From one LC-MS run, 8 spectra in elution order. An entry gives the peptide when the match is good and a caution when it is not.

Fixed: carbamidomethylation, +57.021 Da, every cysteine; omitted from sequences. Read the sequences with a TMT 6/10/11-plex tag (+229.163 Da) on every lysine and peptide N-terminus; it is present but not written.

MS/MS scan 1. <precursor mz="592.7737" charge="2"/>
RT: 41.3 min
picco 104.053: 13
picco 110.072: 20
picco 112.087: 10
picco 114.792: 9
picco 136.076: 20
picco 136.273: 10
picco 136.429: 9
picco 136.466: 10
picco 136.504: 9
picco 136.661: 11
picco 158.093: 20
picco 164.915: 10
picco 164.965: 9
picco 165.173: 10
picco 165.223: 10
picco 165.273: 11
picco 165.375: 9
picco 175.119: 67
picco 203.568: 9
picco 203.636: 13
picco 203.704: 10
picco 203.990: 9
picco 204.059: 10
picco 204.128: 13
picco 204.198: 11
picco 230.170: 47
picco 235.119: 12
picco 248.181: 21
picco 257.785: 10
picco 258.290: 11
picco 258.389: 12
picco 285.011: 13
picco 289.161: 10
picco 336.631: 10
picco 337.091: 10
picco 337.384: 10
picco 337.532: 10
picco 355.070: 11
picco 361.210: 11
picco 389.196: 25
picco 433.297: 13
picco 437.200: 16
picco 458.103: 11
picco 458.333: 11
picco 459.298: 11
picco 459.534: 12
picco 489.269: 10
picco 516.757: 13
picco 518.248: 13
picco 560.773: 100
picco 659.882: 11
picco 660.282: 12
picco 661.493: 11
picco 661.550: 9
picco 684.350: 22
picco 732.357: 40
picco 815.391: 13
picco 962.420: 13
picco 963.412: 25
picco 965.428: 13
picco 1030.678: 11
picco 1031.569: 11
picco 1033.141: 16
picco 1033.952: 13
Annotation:
ion	m/z
y1 +R	175.119
b1 +M	361.210
b2 +Q	489.269
b4 +QD	732.357
y1-NH3	158.093
y3-CH4SO	389.196
precursor-CH4SO(2+)	560.773
imm(M)	104.053
imm(R-NH3)	112.087
intact tag	230.170
Best hit: MQQDMM[Oxidation]R
ID confidence: 50%
Other possibilities: MQQDM[Oxidation]MR, probability 45%
Protein: Collectin-12 (Colec12, Q8K4Q8)
Organism: Mus musculus
Measured neutral mass: 1183.533 Da

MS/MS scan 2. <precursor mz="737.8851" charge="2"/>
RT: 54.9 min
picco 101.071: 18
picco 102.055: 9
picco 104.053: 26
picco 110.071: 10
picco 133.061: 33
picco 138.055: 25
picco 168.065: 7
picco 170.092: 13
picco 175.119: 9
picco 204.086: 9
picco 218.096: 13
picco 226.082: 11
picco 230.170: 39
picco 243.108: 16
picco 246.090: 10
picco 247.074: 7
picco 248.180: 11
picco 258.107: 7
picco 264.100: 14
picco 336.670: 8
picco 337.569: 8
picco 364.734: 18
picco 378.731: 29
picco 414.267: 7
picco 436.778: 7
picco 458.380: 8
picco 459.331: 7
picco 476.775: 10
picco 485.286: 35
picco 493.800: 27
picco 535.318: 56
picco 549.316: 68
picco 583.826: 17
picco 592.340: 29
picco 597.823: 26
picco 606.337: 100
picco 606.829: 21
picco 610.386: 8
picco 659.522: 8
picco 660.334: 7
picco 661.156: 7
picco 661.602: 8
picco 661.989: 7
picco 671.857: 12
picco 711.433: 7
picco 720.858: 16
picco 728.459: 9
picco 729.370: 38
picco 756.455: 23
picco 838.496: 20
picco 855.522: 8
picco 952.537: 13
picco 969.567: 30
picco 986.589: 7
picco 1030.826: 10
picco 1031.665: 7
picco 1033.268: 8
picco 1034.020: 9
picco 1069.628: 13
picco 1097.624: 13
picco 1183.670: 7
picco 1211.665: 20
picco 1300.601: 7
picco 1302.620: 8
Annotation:
ion	m/z
y1 +N	133.061
y2 +M	264.100
b4	756.455
b5 +V	855.522
b6 +N	969.567
b6(2+)	485.286
b7 +Q	1097.624
b7(2+)	549.316
b8 +N	1211.665
b8(2+)	606.337
b9(2+) +M	671.857
y2-H2O	246.090
y2-NH3	247.074
b3-NH3	610.386
b5-NH3	838.496
b6-NH3	952.537
b6-NH3(2+)	476.775
b8-NH3(2+)	597.823
a4	728.459
a7	1069.628
a8	1183.670
precursor-NH3(2+)	729.370
internal NQ	243.108
internal QE	258.107
imm(Q)	101.071
imm(E)	102.055
imm(M)	104.053
intact tag	230.170
Best hit: LRQEVNQNMN
ID confidence: 99%
Other possibilities: none found
Cleavages seen: 6 of 9
Protein: Mitochondrial import receptor subunit TOM34 (Tomm34, Q9CYG7)
Organism: Mus musculus
Measured neutral mass: 1473.756 Da
Order taken from the database: L1-E4

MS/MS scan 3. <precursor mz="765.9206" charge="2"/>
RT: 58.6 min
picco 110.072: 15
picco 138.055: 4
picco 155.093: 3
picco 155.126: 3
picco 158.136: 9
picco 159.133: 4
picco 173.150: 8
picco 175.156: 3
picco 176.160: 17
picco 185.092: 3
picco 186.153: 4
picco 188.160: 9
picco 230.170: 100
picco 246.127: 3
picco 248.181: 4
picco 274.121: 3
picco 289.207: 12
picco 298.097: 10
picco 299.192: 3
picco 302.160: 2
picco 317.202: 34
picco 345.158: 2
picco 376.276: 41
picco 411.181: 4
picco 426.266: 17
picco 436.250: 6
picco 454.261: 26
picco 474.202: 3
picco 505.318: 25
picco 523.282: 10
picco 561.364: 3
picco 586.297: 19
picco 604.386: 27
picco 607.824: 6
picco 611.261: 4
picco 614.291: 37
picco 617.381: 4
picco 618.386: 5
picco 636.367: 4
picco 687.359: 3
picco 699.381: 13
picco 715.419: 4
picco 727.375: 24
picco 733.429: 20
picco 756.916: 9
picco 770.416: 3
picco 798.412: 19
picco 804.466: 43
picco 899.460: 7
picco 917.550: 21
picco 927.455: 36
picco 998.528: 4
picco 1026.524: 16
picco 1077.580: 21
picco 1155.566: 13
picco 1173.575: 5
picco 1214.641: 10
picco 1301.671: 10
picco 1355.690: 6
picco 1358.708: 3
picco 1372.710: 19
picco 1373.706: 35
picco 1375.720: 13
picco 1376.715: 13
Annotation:
ion	m/z
y1 +K	376.276
y2 +E	505.318
y3 +V	604.386
y4 +E	733.429
y5 +A	804.466
y6 +I	917.550
y7 +C	1077.580
y8 +H	1214.641
y8(2+)	607.824
b1 +S	317.202
b2 +H	454.261
b3 +C	614.291
b4 +I	727.375
b5 +A	798.412
b6 +E	927.455
b7 +V	1026.524
b8 +E	1155.566
y4-H2O	715.419
b2-H2O	436.250
a1	289.207
a2	426.266
a3	586.297
a4	699.381
a5	770.416
a6	899.460
a7	998.528
precursor-H2O(2+)	756.916
internal CI-CO	246.127
internal CI	274.121
internal HC	298.097
internal CIA	345.158
internal HCI	411.181
internal CIAE	474.202
imm(H)	110.072
intact tag	230.170
Best hit: SHCIAEVEK
ID confidence: 99%
Other possibilities: none found
Cleavages seen: 8 of 8
Protein: Albumin (ALB, P02769)
Organism: Bos taurus
Measured neutral mass: 1529.827 Da
Order taken from the database: none

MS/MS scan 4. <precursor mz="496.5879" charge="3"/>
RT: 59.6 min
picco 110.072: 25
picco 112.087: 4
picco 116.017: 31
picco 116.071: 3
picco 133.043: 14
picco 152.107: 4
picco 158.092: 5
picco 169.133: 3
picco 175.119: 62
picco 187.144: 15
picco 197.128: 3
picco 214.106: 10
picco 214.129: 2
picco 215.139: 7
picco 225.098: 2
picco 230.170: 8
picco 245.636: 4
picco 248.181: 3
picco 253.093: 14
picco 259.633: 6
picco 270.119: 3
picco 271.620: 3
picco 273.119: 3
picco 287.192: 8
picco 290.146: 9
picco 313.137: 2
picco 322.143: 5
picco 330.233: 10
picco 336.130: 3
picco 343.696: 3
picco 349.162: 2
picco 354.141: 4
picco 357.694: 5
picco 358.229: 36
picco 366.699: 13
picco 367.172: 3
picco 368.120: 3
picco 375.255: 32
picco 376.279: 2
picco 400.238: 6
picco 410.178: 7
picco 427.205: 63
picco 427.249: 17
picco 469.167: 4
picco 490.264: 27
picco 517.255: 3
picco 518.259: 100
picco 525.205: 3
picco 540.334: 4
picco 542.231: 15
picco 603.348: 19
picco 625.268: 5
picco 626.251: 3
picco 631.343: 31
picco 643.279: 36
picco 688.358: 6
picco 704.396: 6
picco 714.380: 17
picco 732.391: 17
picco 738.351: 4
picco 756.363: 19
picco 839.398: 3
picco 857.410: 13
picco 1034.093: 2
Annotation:
ion	m/z
y1 +R	175.119
y2 +D	290.146
y3 +H	427.205
y3(2+)	214.106
y4 +D	542.231
y4(2+)	271.620
y5 +T	643.279
y5(2+)	322.143
y6 +L	756.363
y7 +T	857.410
b1 +G	287.192
b2 +A	358.229
b3 +C	518.259
b4 +L	631.343
b5 +T	732.391
y1-NH3	158.092
y2-NH3	273.119
y3-NH3	410.178
y4-NH3	525.205
y5-H2O	625.268
y5-NH3	626.251
y5-H2O(2+)	313.137
y6-H2O	738.351
y7-H2O	839.398
b5-H2O	714.380
a2	330.233
a3	490.264
a4	603.348
a5	704.396
internal LT-CO	187.144
internal LT-H2O	197.128
internal LT	215.139
internal DH-CO	225.098
internal DH	253.093
internal TDH-H2O	336.130
internal TDH	354.141
internal DHD	368.120
internal TDHD	469.167
imm(H)	110.072
imm(R-NH3)	112.087
imm(C(cam))	133.043
intact tag	230.170
Best hit: GACLTLTDHDR
ID confidence: 99%
Other possibilities: none found
Cleavages seen: 10 of 10
Protein: Trafficking protein particle complex 8 (Trappc8, A0A286YCX6)
Organism: Mus musculus
Measured neutral mass: 1486.742 Da
Order taken from the database: none

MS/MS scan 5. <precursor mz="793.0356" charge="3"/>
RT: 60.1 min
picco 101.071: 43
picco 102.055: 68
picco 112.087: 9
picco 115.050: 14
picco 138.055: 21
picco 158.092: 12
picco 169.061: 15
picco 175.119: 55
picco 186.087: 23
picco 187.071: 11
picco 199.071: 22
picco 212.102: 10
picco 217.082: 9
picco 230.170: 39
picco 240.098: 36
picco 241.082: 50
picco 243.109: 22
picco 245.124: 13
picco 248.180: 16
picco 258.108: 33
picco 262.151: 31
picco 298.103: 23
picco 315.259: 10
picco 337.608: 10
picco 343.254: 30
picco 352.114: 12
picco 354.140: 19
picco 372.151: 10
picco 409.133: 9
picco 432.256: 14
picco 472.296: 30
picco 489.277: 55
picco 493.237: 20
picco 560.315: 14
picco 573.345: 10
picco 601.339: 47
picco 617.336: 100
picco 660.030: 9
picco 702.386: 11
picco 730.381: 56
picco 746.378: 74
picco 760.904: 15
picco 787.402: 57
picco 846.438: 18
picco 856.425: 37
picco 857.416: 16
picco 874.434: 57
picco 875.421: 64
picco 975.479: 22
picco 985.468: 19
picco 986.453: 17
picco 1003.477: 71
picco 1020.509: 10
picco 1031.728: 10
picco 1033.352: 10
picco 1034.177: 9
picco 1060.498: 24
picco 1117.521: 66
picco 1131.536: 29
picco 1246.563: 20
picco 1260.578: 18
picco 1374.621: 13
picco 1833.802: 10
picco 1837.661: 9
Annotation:
ion	m/z
y1 +R	175.119
y2 +S	262.151
y4 +GL	432.256
y5 +G	489.277
y6 +A	560.315
y7 +G	617.336
y8 +E	746.378
y9 +E	875.421
y11 +GQ	1060.498
y12 +G	1117.521
y13 +E	1246.563
b1 +I	343.254
b2 +E	472.296
b3 +E	601.339
b4 +E	730.381
b5 +G	787.402
b6 +S	874.434
b7 +E	1003.477
b8 +Q	1131.536
b9 +E	1260.578
b11 +GG	1374.621
y1-NH3	158.092
y2-NH3	245.124
y9-H2O	857.416
y10-NH3	986.453
y10-H2O(2+)	493.237
b6-H2O	856.425
b7-H2O	985.468
a1	315.259
a3	573.345
a4	702.386
a6	846.438
a7	975.479
internal GG	115.050
internal EG-H2O	169.061
internal GQ	186.087
internal EG	187.071
internal SE-H2O	199.071
internal SE	217.082
internal EQ-H2O	240.098
internal GGQ	243.109
internal EQ	258.108
internal QEGG	372.151
imm(Q)	101.071
imm(E)	102.055
imm(R-NH3)	112.087
intact tag	230.170
Best hit: IEEEGSEQEGGQEEGAGGLSR
ID confidence: 99%
Other possibilities: none found
Cleavages seen: 19 of 20
Protein: KN motif and ankyrin repeat domain-containing protein 4 (Kank4, Q6P9J5)
Organism: Mus musculus
Measured neutral mass: 2376.085 Da
Order taken from the database: G18-L19

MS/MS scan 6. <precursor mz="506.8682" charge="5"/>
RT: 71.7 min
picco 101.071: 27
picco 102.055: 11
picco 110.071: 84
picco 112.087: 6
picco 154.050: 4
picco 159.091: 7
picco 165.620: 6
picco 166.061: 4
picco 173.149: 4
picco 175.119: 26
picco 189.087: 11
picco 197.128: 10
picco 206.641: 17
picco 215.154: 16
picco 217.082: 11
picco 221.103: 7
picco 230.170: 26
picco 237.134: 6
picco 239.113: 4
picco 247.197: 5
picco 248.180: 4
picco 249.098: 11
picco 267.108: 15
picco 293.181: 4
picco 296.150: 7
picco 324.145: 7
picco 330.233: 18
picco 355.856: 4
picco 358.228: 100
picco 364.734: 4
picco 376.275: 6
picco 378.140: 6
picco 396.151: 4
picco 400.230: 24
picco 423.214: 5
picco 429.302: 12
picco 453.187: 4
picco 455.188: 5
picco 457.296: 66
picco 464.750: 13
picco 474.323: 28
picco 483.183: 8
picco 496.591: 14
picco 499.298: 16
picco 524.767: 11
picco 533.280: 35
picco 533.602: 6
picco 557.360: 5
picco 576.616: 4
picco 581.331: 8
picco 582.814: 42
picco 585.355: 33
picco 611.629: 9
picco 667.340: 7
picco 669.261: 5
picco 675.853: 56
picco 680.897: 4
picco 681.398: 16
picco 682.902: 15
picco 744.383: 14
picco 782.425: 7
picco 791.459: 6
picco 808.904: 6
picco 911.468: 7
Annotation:
ion	m/z
y1 +R	175.119
y4 +PVQ	499.298
y7(2+) +SGR	400.230
y8(2+) +E	464.750
y9(2+) +H	533.280
y9(3+)	355.856
y10(2+) +V	582.814
y11(2+) +W	675.853
y12(2+) +H	744.383
y12(3+)	496.591
y13(2+) +E	808.904
y15(3+) +SE	611.629
b1 +Q	358.228
b2 +V	457.296
b3 +Q	585.355
y7-NH3	782.425
y8-NH3	911.468
y9-NH3(2+)	524.767
y11-NH3(2+)	667.340
a1	330.233
a2	429.302
a3	557.360
internal SE-CO	189.087
internal PV	197.128
internal SE	217.082
internal VH	237.134
internal EH-CO	239.113
internal EH-H2O	249.098
internal EH	267.108
internal HW-CO	296.150
internal HW	324.145
internal EEH-H2O	378.140
internal EEH	396.151
internal HWV	423.214
internal EHW	453.187
internal SEEH	483.183
imm(Q)	101.071
imm(E)	102.055
imm(H)	110.071
imm(R-NH3)	112.087
imm(W)	159.091
intact tag	230.170
Best hit: QVQLSEEHWVHESGRPVQR
ID confidence: 99%
Other possibilities: none found
Cleavages seen: 13 of 18
Protein: Basement membrane-specific heparan sulfate proteoglycan core protein (Hspg2, Q05793)
Organism: Mus musculus
Measured neutral mass: 2529.305 Da
Order taken from the database: S5-E6, S13-R15, P16-Q18

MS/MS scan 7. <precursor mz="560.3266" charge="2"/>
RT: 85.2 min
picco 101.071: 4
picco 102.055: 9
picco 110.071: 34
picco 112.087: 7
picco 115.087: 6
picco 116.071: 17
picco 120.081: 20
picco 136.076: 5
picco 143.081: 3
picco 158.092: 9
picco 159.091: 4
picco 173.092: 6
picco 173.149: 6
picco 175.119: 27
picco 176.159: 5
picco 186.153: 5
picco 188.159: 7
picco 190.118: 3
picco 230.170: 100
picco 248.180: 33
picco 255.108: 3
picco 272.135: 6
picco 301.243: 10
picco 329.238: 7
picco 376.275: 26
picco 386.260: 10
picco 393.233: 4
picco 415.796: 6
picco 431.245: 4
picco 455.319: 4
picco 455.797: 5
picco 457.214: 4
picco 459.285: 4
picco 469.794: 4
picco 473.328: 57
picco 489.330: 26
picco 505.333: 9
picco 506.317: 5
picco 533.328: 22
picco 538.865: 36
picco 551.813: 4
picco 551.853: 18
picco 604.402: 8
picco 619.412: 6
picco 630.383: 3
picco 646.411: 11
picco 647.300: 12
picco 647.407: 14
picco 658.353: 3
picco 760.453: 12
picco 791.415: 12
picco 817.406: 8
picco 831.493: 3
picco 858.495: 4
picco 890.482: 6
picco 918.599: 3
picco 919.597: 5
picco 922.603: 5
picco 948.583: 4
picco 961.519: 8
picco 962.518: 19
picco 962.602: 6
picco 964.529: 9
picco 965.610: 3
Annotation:
ion	m/z
y1 +R	175.119
y7	791.415
b1 +V	329.238
b2 +G	386.260
b3 +F	533.328
b4 +L	646.411
b5 +N	760.453
b6 +A	831.493
y1-NH3	158.092
y2-NH3	272.135
y4-NH3	457.214
a1	301.243
a3	505.333
precursor-NH3(2+)	551.813
imm(R-NH3)	112.087
imm(F)	120.081
intact tag	230.170
Best hit: VGFLNANR
ID confidence: 99%
Other possibilities: none found
Cleavages seen: 7 of 7
Protein: Glucosaminyl-phosphatidylinositol-acyltransferase PIGW (Pigw, Q8C398)
Organism: Mus musculus
Measured neutral mass: 1118.639 Da
Order taken from the database: none

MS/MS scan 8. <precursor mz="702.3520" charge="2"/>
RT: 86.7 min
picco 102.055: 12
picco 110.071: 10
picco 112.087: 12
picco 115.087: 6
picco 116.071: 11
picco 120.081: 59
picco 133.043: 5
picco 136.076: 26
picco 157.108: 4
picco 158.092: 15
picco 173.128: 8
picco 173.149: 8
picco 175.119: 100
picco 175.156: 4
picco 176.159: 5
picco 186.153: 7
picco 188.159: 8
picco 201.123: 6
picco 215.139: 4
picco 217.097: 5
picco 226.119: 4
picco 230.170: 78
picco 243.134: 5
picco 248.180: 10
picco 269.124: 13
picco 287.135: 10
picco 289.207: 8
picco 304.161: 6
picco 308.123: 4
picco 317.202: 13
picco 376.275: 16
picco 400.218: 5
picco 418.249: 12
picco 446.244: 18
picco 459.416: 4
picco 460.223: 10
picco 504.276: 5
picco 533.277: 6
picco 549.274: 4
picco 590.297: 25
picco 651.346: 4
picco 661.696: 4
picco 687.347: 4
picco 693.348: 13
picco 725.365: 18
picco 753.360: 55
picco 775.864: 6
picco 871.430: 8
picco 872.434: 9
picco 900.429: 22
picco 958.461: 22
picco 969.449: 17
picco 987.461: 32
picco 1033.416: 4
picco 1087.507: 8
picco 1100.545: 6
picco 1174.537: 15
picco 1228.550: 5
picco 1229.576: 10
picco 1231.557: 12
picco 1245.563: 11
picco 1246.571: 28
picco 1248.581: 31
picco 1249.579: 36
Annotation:
ion	m/z
y1 +R	175.119
y2 +E	304.161
y4 +SL	504.276
y5 +F	651.346
y7 +GY	871.430
y8 +S	958.461
y9 +E	1087.507
b1 +S	317.202
b2 +E	446.244
b3 +S	533.277
b4 +G	590.297
b5 +Y	753.360
b6 +F	900.429
b7 +S	987.461
b8 +L	1100.545
b9 +E	1229.576
y1-H2O	157.108
y1-NH3	158.092
y2-NH3	287.135
y3-NH3	400.218
b7-H2O	969.449
a1	289.207
a2	418.249
a5	725.365
a6	872.434
precursor-H2O(2+)	693.348
internal SL-CO	173.128
internal SL	201.123
internal LE-CO	215.139
internal LE	243.134
internal SGY	308.123
imm(E)	102.055
imm(R-NH3)	112.087
imm(F)	120.081
imm(Y)	136.076
intact tag	230.170
Best hit: SESGYFSLER
ID confidence: 99%
Other possibilities: none found
Cleavages seen: 9 of 9
Protein: TRIO and F-actin-binding protein (Triobp, Q99KW3)
Organism: Mus musculus
Measured neutral mass: 1402.689 Da
Order taken from the database: none

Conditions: The sample is from Mus musculus. Sample conditions: material: primary lung fibroblasts; tmt channels: control, hypoosmotic, hyperosmotic, low temperature, high temperature (duplicates) mixed in one run. Protein digestion was performed with trypsin. Spectra were acquired by HCD fragmentation; the instrument was Q Exactive.